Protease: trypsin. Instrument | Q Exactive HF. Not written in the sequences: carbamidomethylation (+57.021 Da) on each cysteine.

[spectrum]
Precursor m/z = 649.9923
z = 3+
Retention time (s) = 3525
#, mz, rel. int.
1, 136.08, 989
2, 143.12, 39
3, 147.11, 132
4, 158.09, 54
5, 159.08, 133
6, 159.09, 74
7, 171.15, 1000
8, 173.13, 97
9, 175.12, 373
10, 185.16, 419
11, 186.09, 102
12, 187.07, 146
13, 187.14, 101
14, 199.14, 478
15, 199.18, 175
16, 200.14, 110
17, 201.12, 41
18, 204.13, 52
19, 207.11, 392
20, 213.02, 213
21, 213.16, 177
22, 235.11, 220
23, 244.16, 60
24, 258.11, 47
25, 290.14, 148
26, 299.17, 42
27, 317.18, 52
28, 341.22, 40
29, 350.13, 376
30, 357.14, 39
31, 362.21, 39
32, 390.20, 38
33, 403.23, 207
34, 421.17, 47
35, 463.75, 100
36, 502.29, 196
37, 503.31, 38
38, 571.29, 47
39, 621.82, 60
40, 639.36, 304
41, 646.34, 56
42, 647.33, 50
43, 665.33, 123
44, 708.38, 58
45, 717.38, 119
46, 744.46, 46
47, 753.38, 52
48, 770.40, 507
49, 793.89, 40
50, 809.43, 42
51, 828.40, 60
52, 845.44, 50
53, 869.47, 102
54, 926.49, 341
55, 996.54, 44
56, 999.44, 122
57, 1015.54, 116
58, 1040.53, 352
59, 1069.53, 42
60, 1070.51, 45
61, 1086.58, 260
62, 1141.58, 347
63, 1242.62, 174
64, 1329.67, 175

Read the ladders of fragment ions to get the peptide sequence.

The precursor has m/z 649.9923 and charge 3+, which gives a neutral mass of 1946.955 Da.

The y-ion series, read from the C-terminus, with a start of 19.018 (water plus a proton):
y1 175.12: +156.10 = R
y2 290.14: +115.02 = D
y3 403.23: +113.09 = L/I
y4 502.29: +99.06 = V
y5 639.36: +137.07 = H
y6 770.40: +131.04 = M
y7 869.47: +99.07 = V
y8 926.49: +57.02 = G
y9 1040.53: +114.04 = N
y10 1141.58: +101.05 = T
y11 1242.62: +101.04 = T
y12 1329.67: +87.05 = S
Intact peptide (MH+) less the final y ion: 618.29 = unidentified residues

Reading from the N-terminal end, the b series starts at a proton (1.007):
b2 199.14: +198.13 = a gap consistent with V + V
b3 362.21: +163.07 = Y

The complement of y 1329.67 lies 257.09 from b 362.21: possibly C(+57.02) + P, or E + Q (order not shown)

So far the sequence reads <gap 198.13>Y<gap 257.09>STTNGVMHVLDR, with masses in place of the unread parts. L is written for L/I.

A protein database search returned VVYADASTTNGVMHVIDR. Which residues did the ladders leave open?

198.13 = VV (calculated 198.137)
257.09 = ADA (calculated 257.101)
Total: 1946.952 Da calculated, 1946.955 Da from the precursor.

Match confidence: 0.99
Marked peaks: y1 at 175.12, y2 at 290.14, y3 at 403.23, y4 at 502.29, y5 at 639.36, y6 at 770.40, y7 at 869.47, y8 at 926.49, y8++ at 463.75, y9 at 1040.53, y10 at 1141.58, y10++ at 571.29, y11 at 1242.62, y11++ at 621.82, y12 at 1329.67, y12++ at 665.33, y15++ at 793.89, b2 at 199.14, b3 at 362.21, y1-NH3 at 158.09, a2 at 171.15, internal-AS at 159.08, internal-VI-CO at 185.16, internal-AD at 187.07, internal-YA-CO at 207.11, internal-VI at 213.16, internal-YA at 235.11, internal-ADA at 258.11, internal-YAD at 350.13, imm Y at 136.08